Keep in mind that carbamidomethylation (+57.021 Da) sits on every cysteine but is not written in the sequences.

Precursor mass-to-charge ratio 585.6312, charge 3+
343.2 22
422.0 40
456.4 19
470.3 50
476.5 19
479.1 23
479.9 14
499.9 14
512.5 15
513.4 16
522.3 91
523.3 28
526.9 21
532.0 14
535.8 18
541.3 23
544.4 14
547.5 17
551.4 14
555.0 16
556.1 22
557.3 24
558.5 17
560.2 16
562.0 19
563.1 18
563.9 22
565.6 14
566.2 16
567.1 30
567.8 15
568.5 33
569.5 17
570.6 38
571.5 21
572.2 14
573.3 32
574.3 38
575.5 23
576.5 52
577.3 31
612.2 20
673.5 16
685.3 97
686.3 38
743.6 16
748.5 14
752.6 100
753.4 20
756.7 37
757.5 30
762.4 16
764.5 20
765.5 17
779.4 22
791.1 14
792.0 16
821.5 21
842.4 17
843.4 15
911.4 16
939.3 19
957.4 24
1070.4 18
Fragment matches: y4 522.3; y5 685.3; y12^2+ 752.6; b8 957.4; b8^2+ 479.1; b9 1070.4; b9^2+ 535.8; b13^2+ 791.1; y4 M+1 523.3; y5 M+1 686.3
Candidate: NHPLMYNSIYPIHR
Est. probability: 90%
Formula: C80H119N23O20S | Calculated mass: 1753.8722 Da | Precursor error: -0.3 ppm | Matched intensity: 28% | Bond coverage: 5 of 13 | Measured neutral mass: 1753.872 Da

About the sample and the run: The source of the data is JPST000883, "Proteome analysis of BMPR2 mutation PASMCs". Biological source: Mus musculus. Recorded for this sample: material: pulmonary artery smooth muscle cells; genotype: BMPR2 mutant, PERK conditional knockout; treatment: hypoxia. For digestion, trypsin was used. Which instrument? Orbitrap Fusion ETD. Fragment masses are of low resolution, good to about 0.5 m/z.